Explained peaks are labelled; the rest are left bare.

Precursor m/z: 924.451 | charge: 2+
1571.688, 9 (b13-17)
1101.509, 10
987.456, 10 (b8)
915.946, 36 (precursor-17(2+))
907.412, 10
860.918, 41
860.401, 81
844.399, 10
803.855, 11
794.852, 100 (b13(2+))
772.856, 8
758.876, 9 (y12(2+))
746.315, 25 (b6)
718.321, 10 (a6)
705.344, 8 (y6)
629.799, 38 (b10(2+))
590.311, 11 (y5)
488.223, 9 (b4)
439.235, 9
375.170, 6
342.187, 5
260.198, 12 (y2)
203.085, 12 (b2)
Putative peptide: MAEREELQRDNTDLK, probability 99%
Elemental formula: C74H126N24O29S
Theoretical neutral mass: 1846.8843 Da
Intensity explained: 60%
Bond coverage: 8 of 14
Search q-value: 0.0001
Protein: Uncharacterized protein (LMXM_07_0960, E9ALB3)
Protein positions: 475-489
Species: Leishmania mexicana
Neutral mass: 1846.887 Da
Residues whose order the peaks leave open: M1-A2, L7-Q8, N11-D13, L14-K15

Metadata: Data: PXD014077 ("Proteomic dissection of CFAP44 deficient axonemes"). This one is from Leishmania mexicana MHOM/GT/2001/U1103. The sample: strain: MHOM/GT/2001/U1103 Cas9 T7; material: flagellar skeletons (axonemes) of promastigotes; genotype: parental (Cas9 T7); extract: detergent- and salt-insoluble flagellar skeleton fraction. The digesting enzyme was trypsin. Which instrument and fragmentation? Q Exactive and HCD.